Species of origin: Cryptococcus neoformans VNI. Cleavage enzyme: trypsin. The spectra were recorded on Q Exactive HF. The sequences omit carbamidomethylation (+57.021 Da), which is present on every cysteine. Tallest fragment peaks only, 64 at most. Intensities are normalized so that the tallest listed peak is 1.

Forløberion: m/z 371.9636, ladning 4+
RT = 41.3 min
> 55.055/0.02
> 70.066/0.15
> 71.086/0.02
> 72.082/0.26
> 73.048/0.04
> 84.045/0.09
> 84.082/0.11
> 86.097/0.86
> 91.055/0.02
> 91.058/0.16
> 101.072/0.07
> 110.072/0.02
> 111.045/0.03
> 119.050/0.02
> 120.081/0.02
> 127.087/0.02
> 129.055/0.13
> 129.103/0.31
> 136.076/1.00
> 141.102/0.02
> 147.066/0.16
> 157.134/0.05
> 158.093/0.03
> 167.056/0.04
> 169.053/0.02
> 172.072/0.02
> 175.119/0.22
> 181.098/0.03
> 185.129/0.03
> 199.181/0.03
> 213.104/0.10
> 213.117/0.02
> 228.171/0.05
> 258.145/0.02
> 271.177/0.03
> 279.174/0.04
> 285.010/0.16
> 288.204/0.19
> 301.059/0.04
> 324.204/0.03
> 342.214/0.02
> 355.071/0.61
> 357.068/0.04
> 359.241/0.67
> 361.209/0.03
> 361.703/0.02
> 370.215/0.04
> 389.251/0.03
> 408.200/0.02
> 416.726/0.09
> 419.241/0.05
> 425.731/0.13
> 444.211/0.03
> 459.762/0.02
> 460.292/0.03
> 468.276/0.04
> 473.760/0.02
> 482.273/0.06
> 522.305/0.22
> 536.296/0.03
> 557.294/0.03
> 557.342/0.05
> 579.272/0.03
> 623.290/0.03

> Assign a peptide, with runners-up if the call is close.
VKGGGHVSQLYALR
How sure: 0.99
Alternative assignments: none found

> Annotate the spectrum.
imm V = 72.082, imm Q-17 = 84.045, imm K-17 = 84.082, imm L/I = 86.097, imm Q = 101.072, imm H = 110.072, imm Y = 136.076, int. AL-28 = 157.134, y1-17 = 158.093, int. GGG = 172.072, y1 = 175.119, int. AL = 185.129, b2 = 228.171, y2-17 = 271.177, y2 = 288.204, b4-18 = 324.204, b4 = 342.214, y3 = 359.241, b8^2+ = 361.703, b9-18^2+ = 416.726, b9^2+ = 425.731, b10-17^2+ = 473.760, b10^2+ = 482.273, y4 = 522.305, b6 = 536.296
Likely interfering peptide: KDEALPALTR, 3+, precursor 371.88. Ions: y3 = 389.251, b4 = 444.211, y4 = 460.292, b5 = 557.294, y5 = 557.342